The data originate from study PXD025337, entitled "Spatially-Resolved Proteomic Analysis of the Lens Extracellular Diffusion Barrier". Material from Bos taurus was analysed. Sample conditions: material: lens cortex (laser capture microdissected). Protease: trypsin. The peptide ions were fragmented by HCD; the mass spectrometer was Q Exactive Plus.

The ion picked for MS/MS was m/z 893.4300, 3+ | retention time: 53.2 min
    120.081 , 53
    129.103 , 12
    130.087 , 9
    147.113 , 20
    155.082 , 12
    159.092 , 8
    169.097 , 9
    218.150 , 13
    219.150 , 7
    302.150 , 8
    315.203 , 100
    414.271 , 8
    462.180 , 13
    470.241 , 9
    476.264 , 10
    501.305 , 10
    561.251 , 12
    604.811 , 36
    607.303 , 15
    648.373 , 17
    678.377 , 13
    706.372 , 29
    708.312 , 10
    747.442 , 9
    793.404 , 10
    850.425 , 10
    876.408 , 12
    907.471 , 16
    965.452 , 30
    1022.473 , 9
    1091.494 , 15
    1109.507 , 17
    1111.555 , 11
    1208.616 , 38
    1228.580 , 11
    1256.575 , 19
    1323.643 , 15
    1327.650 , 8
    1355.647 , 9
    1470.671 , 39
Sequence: GRYVMVSGDGSFVDPGFC[Carbamidomethyl]VFSVPAK (near certain, 99%)
PTMs: carbamidomethylation on C18
Molecular formula: C121H180N30O35S2
Calculated mass: 2677.2669 Da
Mass error: +0.5 ppm
Matched intensity: 94%
Bonds covered: 20 of 24
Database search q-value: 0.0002
Protein: Filensin (BFSP1, Q06002)
Position in protein: 467-491
Precursor neutral mass: 2677.268 Da
Peak assignments: Imm-F at 120.081 | y1-H2O at 129.103 | y1-NH3 at 130.087 | y1 at 147.113 | int PG at 155.082 | int PA at 169.097 | y2 at 218.150 | int PGF at 302.150 | y3 at 315.203 | y4 at 414.271 | int PGFC[Carbamidomethyl] at 462.180 | b4 at 476.264 | y5 at 501.305 | int PGFC[Carbamidomethyl]V at 561.251 | y11(2+) at 604.811 | b5 at 607.303 | y6 at 648.373 | a6 at 678.377 | b6 at 706.372 | y7 at 747.442 | b7 at 793.404 | b8 at 850.425 | y8 at 907.471 | b9 at 965.452 | b10 at 1022.473 | b11-H2O at 1091.494 | b11 at 1109.507 | y10 at 1111.555 | y11 at 1208.616 | a12 at 1228.580 | b12 at 1256.575 | y12 at 1323.643 | a13 at 1327.650 | b13 at 1355.647 | b14 at 1470.671